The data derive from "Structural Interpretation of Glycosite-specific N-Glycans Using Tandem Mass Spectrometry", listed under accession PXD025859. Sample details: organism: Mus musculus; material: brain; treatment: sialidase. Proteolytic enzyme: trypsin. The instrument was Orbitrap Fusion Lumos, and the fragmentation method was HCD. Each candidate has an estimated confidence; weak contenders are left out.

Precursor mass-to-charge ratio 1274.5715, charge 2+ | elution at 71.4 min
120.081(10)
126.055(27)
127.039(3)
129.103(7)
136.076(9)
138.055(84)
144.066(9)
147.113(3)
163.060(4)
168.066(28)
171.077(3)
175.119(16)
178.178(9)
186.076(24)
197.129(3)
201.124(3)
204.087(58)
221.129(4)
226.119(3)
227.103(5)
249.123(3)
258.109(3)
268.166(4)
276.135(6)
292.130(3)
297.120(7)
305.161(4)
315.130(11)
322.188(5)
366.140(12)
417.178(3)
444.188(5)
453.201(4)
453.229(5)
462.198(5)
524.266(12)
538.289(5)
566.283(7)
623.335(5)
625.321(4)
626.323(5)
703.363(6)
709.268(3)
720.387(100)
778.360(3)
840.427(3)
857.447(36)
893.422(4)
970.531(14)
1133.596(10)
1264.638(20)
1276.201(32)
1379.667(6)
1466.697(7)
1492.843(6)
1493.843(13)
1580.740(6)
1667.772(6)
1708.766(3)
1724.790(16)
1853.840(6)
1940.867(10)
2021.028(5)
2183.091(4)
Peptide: GSSTFQSEGSNSDMYLHPVAMFR
Match probability: 99%
Mods: none
Molecular formula: C109H162N30O37S2
Calculated monoisotopic mass: 2547.1159 Da
Explained intensity: 46%
Protein: Glutamine synthetase (Glul, P15105)
Location: 64-86
Organism: Mus musculus
Neutral mass: 2547.128 Da
Cleavage: one end was not made by the enzyme
Order not fixed by the main ion series: G1-Q6
Ion assignments:
120.081 imm(F)
136.076 imm(Y)
175.119 y1
197.129 int PV
221.129 int TF-28
249.123 int TF
268.166 int PVA
276.135 int FQ
305.161 y2-17
315.130 b4-18
322.188 y2
453.229 y3
462.198 b5-18
524.266 y4
623.335 y5
703.363 y6-17
720.387 y6
840.427 y7-17
857.447 y7
970.531 y8
1133.596 y9
1264.638 y10
1379.667 y11
1466.697 y12
1580.740 y13
1667.772 y14
1724.790 y15
1853.840 y16
1940.867 y17